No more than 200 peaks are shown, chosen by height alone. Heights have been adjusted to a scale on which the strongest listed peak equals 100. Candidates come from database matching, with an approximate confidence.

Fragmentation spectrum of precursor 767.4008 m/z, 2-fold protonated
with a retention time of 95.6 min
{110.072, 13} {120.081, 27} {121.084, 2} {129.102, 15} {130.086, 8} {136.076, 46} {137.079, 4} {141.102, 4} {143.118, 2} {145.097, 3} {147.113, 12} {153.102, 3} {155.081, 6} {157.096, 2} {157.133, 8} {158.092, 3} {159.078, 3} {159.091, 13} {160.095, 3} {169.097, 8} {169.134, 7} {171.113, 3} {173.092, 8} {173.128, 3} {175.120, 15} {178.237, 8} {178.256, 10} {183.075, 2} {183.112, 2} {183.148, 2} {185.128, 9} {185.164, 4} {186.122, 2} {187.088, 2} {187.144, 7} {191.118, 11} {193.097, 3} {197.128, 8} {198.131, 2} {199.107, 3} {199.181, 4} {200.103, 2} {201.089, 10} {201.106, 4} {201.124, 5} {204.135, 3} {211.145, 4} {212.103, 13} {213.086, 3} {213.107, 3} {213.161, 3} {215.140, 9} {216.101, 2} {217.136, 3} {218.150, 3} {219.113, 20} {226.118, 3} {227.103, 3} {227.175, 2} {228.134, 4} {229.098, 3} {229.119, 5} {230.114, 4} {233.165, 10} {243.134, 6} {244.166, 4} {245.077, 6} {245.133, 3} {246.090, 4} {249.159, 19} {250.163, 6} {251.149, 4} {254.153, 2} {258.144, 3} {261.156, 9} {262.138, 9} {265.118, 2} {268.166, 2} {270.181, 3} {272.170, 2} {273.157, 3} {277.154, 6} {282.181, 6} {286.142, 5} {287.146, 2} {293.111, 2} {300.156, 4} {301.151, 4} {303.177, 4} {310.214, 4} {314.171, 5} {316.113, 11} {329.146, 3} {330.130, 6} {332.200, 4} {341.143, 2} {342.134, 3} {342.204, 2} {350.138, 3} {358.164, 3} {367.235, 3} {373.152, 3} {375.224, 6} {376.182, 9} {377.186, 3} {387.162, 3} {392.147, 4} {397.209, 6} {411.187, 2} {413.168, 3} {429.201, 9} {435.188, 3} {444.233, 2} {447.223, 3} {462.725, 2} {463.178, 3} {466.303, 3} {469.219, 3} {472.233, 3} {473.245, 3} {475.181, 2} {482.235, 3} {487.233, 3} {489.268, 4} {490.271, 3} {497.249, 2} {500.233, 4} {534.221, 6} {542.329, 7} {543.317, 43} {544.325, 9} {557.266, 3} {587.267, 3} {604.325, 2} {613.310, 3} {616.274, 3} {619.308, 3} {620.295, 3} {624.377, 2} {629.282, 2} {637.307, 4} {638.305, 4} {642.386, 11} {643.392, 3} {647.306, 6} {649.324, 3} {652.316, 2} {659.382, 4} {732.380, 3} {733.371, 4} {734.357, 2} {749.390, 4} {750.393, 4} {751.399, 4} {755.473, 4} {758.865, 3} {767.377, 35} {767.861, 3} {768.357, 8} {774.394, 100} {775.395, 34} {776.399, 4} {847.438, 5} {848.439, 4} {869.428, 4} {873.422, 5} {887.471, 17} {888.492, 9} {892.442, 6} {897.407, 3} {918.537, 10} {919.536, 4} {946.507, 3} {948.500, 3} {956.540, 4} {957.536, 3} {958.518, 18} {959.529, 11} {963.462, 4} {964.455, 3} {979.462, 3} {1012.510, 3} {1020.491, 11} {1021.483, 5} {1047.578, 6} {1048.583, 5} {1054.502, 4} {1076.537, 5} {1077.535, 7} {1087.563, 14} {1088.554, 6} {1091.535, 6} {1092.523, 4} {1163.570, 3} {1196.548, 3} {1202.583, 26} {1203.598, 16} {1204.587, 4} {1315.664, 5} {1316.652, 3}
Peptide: ATGAWEYIVPALN[Deamidated]K (0.95)
Molecular formula: C72H108N16O21
Calculated monoisotopic mass: 1532.7875 Da
Explained intensity: 22%
Identified fragments:
| m/z | ion |
|---|---|
| 147.113 | y1+ |
| 262.138 | y2+ |
| 375.224 | y3+ |
| 543.317 | y5+ |
| 642.386 | y6+ |
| 755.473 | y7+ |
| 918.537 | y8+ |
| 1047.578 | y9+ |
| 173.092 | b2+ |
| 230.114 | b3+ |
| 301.151 | b4+ |
| 487.233 | b5+ |
| 616.274 | b6+ |
| 129.102 | y1-H2O+ |
| 130.086 | y1-NH3+ |
| 155.081 | b2-H2O+ |
| 212.103 | b3-H2O+ |
| 469.219 | b5-H2O+ |
| 145.097 | a2+ |
| 273.157 | a4+ |
| 268.166 | internal VPA |
| 282.181 | internal PAL |
| 300.156 | internal ALN[Deamidated] |
| 310.214 | internal IVP |
| 397.209 | internal PALN[Deamidated] |
| 136.076 | imm Y |
| 159.091 | imm W |
| 137.079 | imm Y isotope |
| 160.095 | imm W isotope |
| 213.107 | b3-H2O+ isotope |
| 544.325 | y5+ isotope |
| 643.392 | y6+ isotope |
| 919.536 | y8+ isotope |
| 1048.583 | y9+ isotope |

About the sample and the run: The origin of the sample is Moorella thermoacetica ATCC 39073. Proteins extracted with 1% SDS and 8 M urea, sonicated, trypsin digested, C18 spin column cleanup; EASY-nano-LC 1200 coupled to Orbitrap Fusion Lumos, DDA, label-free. Digestion: trypsin. Acquired on Orbitrap Fusion Lumos with HCD.